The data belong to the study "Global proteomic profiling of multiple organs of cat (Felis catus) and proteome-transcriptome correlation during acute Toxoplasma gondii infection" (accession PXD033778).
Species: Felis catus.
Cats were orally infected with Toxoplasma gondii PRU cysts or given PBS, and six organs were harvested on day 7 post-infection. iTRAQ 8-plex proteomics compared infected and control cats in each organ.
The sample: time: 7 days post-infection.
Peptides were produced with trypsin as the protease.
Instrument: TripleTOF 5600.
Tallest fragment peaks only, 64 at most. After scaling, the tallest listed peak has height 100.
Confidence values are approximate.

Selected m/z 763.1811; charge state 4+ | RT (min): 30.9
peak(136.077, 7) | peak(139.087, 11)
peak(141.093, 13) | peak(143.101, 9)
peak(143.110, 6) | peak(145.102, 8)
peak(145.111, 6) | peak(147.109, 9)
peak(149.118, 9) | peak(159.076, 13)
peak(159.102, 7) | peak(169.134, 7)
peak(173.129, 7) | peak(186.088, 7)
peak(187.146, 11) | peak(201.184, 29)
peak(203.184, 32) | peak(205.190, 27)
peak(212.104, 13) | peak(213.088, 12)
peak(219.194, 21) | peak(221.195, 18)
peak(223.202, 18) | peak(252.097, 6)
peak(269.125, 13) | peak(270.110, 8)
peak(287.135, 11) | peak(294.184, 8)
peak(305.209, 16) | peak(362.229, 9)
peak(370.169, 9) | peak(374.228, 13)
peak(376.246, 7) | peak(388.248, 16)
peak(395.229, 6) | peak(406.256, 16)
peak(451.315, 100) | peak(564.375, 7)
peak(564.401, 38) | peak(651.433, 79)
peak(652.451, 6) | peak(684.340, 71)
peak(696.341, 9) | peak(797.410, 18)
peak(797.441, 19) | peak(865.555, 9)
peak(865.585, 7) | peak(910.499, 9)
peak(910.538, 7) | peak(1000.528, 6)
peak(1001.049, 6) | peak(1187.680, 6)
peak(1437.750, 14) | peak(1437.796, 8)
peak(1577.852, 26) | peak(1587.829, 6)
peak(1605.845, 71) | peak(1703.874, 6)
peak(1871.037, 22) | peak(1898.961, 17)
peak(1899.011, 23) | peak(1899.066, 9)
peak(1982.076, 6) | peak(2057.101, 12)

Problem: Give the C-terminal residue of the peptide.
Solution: The residue is lysine (K).

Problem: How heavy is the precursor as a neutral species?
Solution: Applying (m/z − 1.00728) × 4 yields 3048.695 Da.

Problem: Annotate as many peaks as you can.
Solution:
  451.315 y1 +K(itraq8)
  564.401 y2 +L
  651.433 y3 +S
  865.555 y5 +TL
  406.256 b1 +(itraq8)-T
  684.340 b3 +YD
  797.441 b4 +I
  910.499 b5 +L
  1437.750 b9
  1605.845 b11 +PA
  1899.011 b14 +PPV
  1000.528 b15²⁺ +T
  2057.101 b16 +G
  1587.829 b11-H2O
  1982.076 b15-H2O
  1577.852 a11
  159.076 internal TG
  395.229 internal PPVT
  136.077 immonium Y
  305.209 intact tag

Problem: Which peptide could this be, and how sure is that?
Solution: (itraq8)-TYDILNQERPAPPVTGQTLSLK(itraq8) (confidence 99%)